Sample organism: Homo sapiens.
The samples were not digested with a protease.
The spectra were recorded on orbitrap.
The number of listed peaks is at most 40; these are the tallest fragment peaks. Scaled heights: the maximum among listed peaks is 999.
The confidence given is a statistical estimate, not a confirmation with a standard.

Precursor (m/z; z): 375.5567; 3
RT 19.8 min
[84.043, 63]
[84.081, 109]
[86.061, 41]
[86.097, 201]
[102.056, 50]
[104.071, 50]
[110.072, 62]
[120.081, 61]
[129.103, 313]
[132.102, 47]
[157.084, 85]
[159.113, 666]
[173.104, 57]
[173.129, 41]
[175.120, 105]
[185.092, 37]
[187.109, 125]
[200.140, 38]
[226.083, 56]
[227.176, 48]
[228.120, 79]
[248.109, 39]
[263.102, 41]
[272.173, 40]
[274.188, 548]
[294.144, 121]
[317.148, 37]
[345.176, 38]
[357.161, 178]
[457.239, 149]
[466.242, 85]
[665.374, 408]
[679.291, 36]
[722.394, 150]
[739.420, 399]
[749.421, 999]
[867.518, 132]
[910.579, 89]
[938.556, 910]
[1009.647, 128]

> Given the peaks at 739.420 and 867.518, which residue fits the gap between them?
A residue mass of 128.095, that of lysine (K), matches the observed gap of 128.098.

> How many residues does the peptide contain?
Length: 10 residues.

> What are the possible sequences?
SVAKPPRDVR
Match probability: 0.99

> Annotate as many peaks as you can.
175.120 (y1); 274.188 (y2); 739.420 (y6); 867.518 (y7); 938.556 (y8); 187.109 (b2); 722.394 (y6-NH3); 159.113 (a2); 200.140 (internal AK); 466.242 (internal PPRD); 84.081 (imm. K-NH3)

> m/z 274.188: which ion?
The ion y2 accounts for m/z 274.188: the last 2 residues (VR), charge 1+.

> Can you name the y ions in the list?
y1, y2, y6, y7 and y8.

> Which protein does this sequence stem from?
Elongin-A (ELOA, Q14241), residues 668 to 677.

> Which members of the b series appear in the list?
b2.